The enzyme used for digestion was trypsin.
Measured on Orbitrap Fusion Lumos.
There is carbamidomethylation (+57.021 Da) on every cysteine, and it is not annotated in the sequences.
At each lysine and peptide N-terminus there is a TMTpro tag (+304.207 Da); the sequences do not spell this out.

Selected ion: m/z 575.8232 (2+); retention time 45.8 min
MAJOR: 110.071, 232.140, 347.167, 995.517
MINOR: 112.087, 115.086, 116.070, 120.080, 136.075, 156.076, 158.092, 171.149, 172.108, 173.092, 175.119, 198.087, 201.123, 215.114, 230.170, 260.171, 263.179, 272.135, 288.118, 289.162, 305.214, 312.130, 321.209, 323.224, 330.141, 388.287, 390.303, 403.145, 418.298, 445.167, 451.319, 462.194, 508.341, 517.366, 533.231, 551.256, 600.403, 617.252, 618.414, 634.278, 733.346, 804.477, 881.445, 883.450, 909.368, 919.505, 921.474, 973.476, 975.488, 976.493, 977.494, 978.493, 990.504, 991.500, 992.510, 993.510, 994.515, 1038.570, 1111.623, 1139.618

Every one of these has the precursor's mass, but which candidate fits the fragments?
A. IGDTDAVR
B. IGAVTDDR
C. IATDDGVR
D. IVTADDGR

Choice D (IVTADDGR).

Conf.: confident, 99%
Fragment assignments: [(112.087, "R-NH3 immonium"), (158.092, "y1-NH3"), (173.092, "int. TA"), (175.119, "y1"), (201.123, "int. VT"), (215.114, "y2-NH3"), (232.140, "y2"), (288.118, "int. TAD"), (305.214, "tag ion"), (330.141, "y3-NH3"), (347.167, "y3"), (390.303, "a1"), (403.145, "int. TADD"), (418.298, "b1"), (445.167, "y4-NH3"), (462.194, "y4"), (517.366, "b2"), (533.231, "y5"), (600.403, "b3-H2O"), (617.252, "y6-NH3"), (618.414, "b3"), (634.278, "y6"), (733.346, "y7"), (804.477, "b5"), (919.505, "b6")]